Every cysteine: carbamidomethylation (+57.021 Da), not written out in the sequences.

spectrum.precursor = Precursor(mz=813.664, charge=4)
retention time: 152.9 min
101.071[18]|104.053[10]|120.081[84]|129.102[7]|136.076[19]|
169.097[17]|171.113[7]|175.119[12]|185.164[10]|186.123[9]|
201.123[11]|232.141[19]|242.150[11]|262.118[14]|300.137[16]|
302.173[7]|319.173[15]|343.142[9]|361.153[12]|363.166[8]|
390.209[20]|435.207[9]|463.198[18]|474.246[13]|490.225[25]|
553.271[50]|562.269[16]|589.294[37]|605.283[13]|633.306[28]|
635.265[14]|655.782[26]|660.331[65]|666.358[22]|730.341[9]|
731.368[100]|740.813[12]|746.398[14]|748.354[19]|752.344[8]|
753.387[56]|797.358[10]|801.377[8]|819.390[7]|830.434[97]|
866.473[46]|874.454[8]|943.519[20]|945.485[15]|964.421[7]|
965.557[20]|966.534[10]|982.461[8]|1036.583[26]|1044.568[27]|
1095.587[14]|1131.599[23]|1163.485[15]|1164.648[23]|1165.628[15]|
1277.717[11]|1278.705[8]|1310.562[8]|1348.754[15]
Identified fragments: 175.119 [y_1], 232.141 [y_2], 319.173 [y_3], 390.209 [y_4], 553.271 [y_5], 666.358 [y_6], 753.387 [y_7], 866.473 [y_8], 965.557 [y_9], 1036.583 [y_10], 1164.648 [y_11], 1277.717 [y_12], 1348.754 [y_13], 361.153 [b_3], 474.246 [b_4], 605.283 [b_5], 752.344 [b_6], 343.142 [b_3-H2O], 964.421 [b_8-H2O], 300.137 [internal PAM], 363.166 [internal TFN], 463.198 [internal PAMY], 562.269 [internal PAMYV], 633.306 [internal PAMYVA], 101.071 [Q immonium], 104.053 [M immonium], 120.081 [F immonium], 136.076 [Y immonium]
Ranked matches:
* MTQIMFETFNVPAMYVAIQAVLSLYASGR (prob. 99%)
Molecular formula: C148H231N35O41S3
Explained intensity: 46%
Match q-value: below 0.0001
Likely interfering peptide: TASEM[Oxidation]VLADDNFSTIVAAVEEGR (3+), giving 490.225 [y_4], 589.294 [y_5], 660.331 [y_6], 731.368 [y_7], 748.354 [b_7], 819.390 [b_8], 830.434 [y_8], 943.519 [y_9], 1044.568 [y_10], 1131.599 [y_11], 1163.485 [b_11], 1310.562 [b_12]

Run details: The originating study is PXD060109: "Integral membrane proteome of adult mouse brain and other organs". Sample: Mus musculus. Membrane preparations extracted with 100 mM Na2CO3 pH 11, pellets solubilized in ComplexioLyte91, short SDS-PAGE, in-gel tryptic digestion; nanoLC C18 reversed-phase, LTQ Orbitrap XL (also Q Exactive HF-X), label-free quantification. The sample: genotype: wild type; material: skeletal muscle; extract: integral membrane fraction (carbonate-extracted); time: adult. Cleaved with trypsin.